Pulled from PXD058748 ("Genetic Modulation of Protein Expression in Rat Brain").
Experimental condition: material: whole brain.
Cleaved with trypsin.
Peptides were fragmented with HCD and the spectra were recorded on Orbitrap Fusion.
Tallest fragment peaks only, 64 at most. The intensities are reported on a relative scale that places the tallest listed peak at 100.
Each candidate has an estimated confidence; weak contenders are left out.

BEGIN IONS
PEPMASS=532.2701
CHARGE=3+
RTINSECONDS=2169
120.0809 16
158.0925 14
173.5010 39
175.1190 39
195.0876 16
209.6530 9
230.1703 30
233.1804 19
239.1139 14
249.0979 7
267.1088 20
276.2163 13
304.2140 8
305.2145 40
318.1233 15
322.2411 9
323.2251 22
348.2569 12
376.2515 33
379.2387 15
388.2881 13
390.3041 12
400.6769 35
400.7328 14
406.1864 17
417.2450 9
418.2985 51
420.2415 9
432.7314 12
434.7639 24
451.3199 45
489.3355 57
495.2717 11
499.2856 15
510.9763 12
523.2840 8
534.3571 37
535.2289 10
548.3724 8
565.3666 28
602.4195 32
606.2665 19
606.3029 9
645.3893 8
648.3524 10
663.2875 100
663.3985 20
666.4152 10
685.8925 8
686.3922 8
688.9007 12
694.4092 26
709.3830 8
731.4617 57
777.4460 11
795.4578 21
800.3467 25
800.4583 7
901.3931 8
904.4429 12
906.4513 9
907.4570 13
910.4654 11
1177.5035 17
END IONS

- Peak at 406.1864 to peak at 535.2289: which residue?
  Measured gap 129.0425 versus residue mass 129.0426: a match to glutamate (E).

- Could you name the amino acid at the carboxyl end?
  Arginine, R.

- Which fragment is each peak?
  175.1190  y(1)
406.1864  y(3)
535.2289  y(4)
606.2665  y(5)
663.2875  y(6)
800.3467  y(7)
400.6769  y(7)++
901.3931  y(8)
1177.5035  y(10)
418.2985  b(1)
565.3666  b(2)
694.4092  b(3)
795.4578  b(4)
495.2717  b(6)++
158.0925  y(1)-NH3
318.1233  y(2)-NH3
777.4460  b(4)-H2O
390.3041  a(1)
666.4152  a(3)
120.0809  imm(F)
305.2145  tag ion

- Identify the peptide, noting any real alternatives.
  [+304.2071]-IFETHGAEAC[+57.0215]R (high, 99%)

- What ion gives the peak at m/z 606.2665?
  The peak at m/z 606.2665 is the ion y(5), which here means the last 5 residues (AEACR), charge 1+.